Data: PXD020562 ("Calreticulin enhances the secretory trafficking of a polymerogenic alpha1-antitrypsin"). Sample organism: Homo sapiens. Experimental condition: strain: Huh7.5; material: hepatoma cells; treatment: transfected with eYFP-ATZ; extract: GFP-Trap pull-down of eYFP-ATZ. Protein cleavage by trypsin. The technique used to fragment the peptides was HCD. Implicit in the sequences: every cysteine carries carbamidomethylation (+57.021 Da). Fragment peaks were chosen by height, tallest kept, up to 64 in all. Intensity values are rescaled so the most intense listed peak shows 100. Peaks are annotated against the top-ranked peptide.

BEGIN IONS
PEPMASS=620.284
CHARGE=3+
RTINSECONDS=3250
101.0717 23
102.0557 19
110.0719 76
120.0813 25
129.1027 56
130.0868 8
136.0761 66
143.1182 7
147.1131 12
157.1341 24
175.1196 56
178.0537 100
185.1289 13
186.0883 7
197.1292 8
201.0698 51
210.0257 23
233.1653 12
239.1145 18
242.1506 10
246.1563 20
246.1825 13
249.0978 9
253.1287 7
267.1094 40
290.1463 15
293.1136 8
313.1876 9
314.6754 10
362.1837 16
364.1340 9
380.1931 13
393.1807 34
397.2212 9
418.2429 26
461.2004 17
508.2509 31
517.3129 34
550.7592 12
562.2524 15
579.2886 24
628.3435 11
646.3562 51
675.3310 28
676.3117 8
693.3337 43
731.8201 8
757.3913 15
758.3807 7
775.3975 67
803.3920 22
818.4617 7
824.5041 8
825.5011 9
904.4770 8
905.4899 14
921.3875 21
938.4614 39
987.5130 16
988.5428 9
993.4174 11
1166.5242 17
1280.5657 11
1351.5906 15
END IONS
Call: not identified